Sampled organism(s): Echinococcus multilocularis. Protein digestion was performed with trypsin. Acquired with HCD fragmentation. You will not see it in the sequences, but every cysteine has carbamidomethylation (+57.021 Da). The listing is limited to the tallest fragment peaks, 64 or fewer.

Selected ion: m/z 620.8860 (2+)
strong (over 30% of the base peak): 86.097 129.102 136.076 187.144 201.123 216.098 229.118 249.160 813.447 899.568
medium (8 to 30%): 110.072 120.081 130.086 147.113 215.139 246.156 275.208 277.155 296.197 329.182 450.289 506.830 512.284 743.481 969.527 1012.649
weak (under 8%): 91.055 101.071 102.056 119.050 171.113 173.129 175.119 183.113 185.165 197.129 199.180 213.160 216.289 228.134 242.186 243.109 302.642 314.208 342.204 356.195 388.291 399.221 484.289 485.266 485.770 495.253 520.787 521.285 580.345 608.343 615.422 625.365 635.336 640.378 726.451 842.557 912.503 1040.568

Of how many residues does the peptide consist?
Peptide length = 11 residues.

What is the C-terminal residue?
Lysine [K].

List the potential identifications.
DLIGVQNLIKK
Est. probability: 0.99
Other contenders: none

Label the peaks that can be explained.
m/z 86.097: immonium L/I
m/z 101.071: immonium Q
m/z 129.102: y1-H2O
m/z 130.086: y1-NH3
m/z 147.113: y1
m/z 171.113: internal IG
m/z 201.123: a2
m/z 228.134: internal VQ
m/z 229.118: b2
m/z 242.186: internal IK
m/z 243.109: internal QN
m/z 275.208: y2
m/z 314.208: a3
m/z 342.204: b3
m/z 356.195: internal QNL
m/z 388.291: y3
m/z 399.221: b4
m/z 450.289: y8 2+
m/z 506.830: y9 2+
m/z 608.343: b6-H2O
m/z 615.422: y5
m/z 726.451: y6-NH3
m/z 743.481: y6
m/z 842.557: y7
m/z 899.568: y8
m/z 1012.649: y9

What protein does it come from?
Spectrin alpha actinin (EmuJ_000151600, A0A087VZH0), residues 831 to 841.